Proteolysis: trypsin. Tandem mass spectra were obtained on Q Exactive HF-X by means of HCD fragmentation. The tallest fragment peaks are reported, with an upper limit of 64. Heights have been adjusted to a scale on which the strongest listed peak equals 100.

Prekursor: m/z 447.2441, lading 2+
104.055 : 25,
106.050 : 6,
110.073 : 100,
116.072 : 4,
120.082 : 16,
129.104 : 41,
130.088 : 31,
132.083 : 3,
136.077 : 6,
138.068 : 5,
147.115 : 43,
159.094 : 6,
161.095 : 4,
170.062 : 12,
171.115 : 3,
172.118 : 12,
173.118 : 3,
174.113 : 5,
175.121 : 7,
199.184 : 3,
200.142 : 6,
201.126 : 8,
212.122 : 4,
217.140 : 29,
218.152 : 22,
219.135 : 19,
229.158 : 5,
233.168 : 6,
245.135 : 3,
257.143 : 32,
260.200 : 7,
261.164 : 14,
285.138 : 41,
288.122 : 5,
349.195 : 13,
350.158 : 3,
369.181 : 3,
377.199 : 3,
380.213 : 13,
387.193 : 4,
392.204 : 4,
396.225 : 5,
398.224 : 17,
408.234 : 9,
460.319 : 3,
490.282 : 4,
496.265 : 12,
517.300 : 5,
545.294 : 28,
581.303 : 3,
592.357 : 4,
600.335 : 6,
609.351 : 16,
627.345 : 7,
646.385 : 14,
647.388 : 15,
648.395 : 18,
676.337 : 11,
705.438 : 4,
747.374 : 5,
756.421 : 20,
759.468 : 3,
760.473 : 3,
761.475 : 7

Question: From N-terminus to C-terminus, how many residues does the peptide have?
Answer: 7 residues in total.

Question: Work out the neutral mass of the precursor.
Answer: Mass (neutral) 892.474 Da, computed as (m/z − 1.00728) × 2.

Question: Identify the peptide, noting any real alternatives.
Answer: HFIFMAK
Est. probability: 0.99
Runners-up: -

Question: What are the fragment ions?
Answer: 104.055 [imm(M)]; 110.073 [imm(H)]; 120.082 [imm(F)]; 129.104 [y1-H2O+]; 130.088 [y1-NH3+]; 147.115 [y1+]; 200.142 [y2-H2O+]; 201.126 [y2-NH3+]; 218.152 [y2+]; 233.168 [int. FI-CO]; 257.143 [a2+]; 261.164 [int. FI]; 285.138 [b2+]; 349.195 [y3+]; 350.158 [int. FMA]; 380.213 [b3-H2O+]; 392.204 [int. IFM]; 398.224 [b3+]; 408.234 [int. FIF]; 496.265 [y4+]; 517.300 [a4+]; 545.294 [b4+]; 609.351 [y5+]; 676.337 [b5+]; 747.374 [b6+]; 756.421 [y6+]

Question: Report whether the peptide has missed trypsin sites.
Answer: Count: 0.